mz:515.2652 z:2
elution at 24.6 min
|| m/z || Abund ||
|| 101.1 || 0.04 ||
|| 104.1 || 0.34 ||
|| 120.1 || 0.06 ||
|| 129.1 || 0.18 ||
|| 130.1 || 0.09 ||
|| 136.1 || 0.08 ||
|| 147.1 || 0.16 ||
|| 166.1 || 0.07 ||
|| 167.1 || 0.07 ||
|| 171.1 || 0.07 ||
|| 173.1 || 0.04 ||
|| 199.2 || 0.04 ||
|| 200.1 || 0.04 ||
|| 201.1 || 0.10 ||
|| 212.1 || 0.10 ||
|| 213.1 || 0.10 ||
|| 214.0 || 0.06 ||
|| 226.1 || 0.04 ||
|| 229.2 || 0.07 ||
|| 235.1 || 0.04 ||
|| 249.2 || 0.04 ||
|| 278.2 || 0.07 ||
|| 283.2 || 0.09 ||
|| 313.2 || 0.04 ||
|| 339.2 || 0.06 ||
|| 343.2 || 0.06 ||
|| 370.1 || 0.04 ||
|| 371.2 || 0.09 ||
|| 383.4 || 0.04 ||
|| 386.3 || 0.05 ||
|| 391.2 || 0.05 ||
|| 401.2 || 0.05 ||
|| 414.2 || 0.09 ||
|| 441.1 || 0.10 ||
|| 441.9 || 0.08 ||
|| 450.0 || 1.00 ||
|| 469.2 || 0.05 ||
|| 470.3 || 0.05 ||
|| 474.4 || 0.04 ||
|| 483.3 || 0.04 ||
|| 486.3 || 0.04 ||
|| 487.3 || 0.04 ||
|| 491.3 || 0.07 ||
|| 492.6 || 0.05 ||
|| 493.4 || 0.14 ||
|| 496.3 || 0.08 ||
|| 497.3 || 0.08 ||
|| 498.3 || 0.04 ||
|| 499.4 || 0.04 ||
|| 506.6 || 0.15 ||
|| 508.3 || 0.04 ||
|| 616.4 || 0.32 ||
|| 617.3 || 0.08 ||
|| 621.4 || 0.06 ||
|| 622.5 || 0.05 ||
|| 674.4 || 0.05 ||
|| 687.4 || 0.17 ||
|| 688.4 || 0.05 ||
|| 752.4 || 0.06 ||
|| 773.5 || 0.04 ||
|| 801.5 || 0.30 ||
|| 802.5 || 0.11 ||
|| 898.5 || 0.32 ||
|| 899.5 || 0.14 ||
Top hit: MPNAPQLMK
Probability: 0.99
Modified residues: none
Formula: C44H76N12O12S2
Theoretical neutral mass: 1028.5147 Da
Error: +1.1 ppm
Backbone bonds with an ion: 7 of 8
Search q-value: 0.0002
Residues the ladder does not order: P5-Q6
Interpreted peaks: y1+ = 147.1; y2+ = 278.2; y3+ = 391.2; y5+ = 616.4; y6+ = 687.4; y7+ = 801.5; y7++ = 401.2; y8+ = 898.5; y8++ = 450.0; b2+ = 229.2; b3+ = 343.2; b4+ = 414.2; b7+ = 752.4; y1-H2O+ = 129.1; b2-NH3+ = 212.1; b5-H2O+ = 493.4; b6-H2O+ = 621.4; a2+ = 201.1; a4+ = 386.3; prec-H2O++ = 506.6; y5+ 13C = 617.3; y6+ 13C = 688.4; y7+ 13C = 802.5; y8+ 13C = 899.5

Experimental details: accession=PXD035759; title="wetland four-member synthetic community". Protease used: trypsin. Spectra from LTQ Orbitrap Elite, fragmentation method HCD. Fragment tolerance: 0.5 m/z.